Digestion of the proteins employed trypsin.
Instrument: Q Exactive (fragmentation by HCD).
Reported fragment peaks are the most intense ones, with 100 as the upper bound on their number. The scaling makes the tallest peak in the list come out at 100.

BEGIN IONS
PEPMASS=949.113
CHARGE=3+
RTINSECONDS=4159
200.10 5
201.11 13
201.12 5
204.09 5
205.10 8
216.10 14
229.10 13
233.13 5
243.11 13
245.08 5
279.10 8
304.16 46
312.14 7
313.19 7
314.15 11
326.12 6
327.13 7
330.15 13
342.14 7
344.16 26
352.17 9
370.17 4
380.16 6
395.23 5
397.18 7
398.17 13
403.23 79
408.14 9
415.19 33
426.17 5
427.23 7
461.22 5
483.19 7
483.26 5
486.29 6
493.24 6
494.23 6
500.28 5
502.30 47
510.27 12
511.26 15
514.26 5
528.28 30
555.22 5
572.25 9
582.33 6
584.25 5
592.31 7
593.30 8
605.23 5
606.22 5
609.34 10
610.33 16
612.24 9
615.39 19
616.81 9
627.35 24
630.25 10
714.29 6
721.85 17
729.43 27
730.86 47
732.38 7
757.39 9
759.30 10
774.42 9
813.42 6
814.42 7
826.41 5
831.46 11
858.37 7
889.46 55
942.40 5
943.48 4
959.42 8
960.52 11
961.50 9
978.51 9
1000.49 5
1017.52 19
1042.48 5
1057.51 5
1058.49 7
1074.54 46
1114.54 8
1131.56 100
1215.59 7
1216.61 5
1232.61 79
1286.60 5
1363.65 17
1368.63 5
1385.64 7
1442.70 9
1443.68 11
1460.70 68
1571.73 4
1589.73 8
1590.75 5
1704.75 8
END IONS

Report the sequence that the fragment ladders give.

The precursor ion (m/z 949.113, charge 3+) has a neutral mass of 2844.317 Da.

y series, C-terminal end first, starting from the mass of water plus a proton (19.018):
y2 304.16: +285.14 = a gap that may be E + R, or V + W (this step gives no order)
y3 403.23: +99.07 = V
y4 502.30: +99.07 = V
y5 615.39: +113.09 = L/I
y6 729.43: +114.04 = N
y7 889.46: +160.03 = C(+57.02)
y8 1017.52: +128.06 = Q
y9 1074.54: +57.02 = G
y10 1131.56: +57.02 = G
y11 1232.61: +101.05 = T
y12 1363.65: +131.04 = M
y13 1460.70: +97.05 = P
The last y ion falls 1384.62 short of MH+, which corresponds to an unread stretch

b series, read from the N-terminus, beginning at a proton (1.007):
b2 216.10: +215.09 = a gap that may be N + T, or Q + S (this step gives no order)
b3 344.16: +128.06 = Q
b4 415.19: +71.03 = A
b5 528.28: +113.09 = L/I
b6 627.35: +99.07 = V
b7 774.42: +147.07 = F
b9 978.51: +204.09 = a gap that may be F + G (this step gives no order)
b? 1385.64: +407.13 = an unread stretch

Putting the steps together: [215.09 Da]QALVF[204.09 Da][407.13 Da]PMTGGQC(cam)NLVV[285.14 Da]. This is not a full sequence. Any L could be I.

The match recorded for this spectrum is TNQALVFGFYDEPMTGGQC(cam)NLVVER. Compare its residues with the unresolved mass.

TN weighs 215.091, for the gap of 215.09.
GF weighs 204.090, for the gap of 204.09.
YDE weighs 407.133, for the gap of 407.13.
ER weighs 285.144, for the gap of 285.14.
Total: 2844.321 Da calculated, 2844.317 Da from the precursor.

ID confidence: confident
Labelled peaks: 1131.56 = y10; 403.23 = y3; 1232.61 = y11; 1460.70 = y13; 889.46 = y7; 730.86 = y13 2+; 502.30 = y4; 304.16 = y2; 1074.54 = y9; 415.19 = b4; 528.28 = b5; 729.43 = y6; 344.16 = b3; 627.35 = b6; 1017.52 = y8; 615.39 = y5; 1363.65 = y12; 721.85 = y13-H2O 2+; 610.33 = b6-NH3; 511.26 = b5-NH3; 216.10 = b2; 229.10 = int. PM; 330.15 = int. PMT; 201.11 = int. PM-CO; 243.11 = int. NQ; 398.17 = b4-NH3; 510.27 = b5-H2O; 1443.68 = y13-NH3; 314.15 = int. NQA; 609.34 = b6-H2O; 1442.70 = y13-H2O; 408.14 = int. YDE; 616.81 = y11 2+; 978.51 = b9; 757.39 = b7-NH3; 774.42 = b7; 352.17 = int. FGF; 572.25 = int. PMTGGQ; 279.10 = int. YD; 1114.54 = y10-NH3; 205.10 = int. FG; 327.13 = b3-NH3; 313.19 = int. QAL; 427.23 = int. NQAL; 1385.64 = b12; 483.19 = int. GFYD; 397.18 = b4-H2O; 1215.59 = y11-NH3; 814.42 = b8-NH3; 312.14 = int. PMT-H2O; 200.10 = int. QA; 1057.51 = y9-NH3; 426.17 = int. FYD; 1368.63 = b12-NH3; 1000.49 = y8-NH3; 245.08 = int. DE; 555.22 = int. FYDE; 1571.73 = y14-H2O